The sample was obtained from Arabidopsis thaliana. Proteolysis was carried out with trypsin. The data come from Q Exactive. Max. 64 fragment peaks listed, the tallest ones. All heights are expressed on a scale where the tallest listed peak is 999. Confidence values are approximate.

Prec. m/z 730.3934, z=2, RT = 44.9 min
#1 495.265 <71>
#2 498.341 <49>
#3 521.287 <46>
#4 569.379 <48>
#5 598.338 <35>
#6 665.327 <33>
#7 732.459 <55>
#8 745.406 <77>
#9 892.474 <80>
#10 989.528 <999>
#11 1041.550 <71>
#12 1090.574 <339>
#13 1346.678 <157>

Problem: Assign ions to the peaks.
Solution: 495.265 is y7++, 598.338 is y4+, 665.327 is y11-NH3++, 745.406 is y5+, 892.474 is y6+, 989.528 is y7+, 1090.574 is y8+, 1346.678 is y11+

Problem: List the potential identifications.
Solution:
* IGAQTPFFYIFR [0.99]

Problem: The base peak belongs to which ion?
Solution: Assignment for m/z 989.528: y7+, i.e. the last 7 residues (PFFYIFR), charge 1+.

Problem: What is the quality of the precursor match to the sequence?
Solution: The error is +4.3 ppm, given a calculated m/z of 730.3903.

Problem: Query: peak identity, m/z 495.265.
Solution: m/z 495.265 is identified as y7++, representing the last 7 residues (PFFYIFR), charge 2+.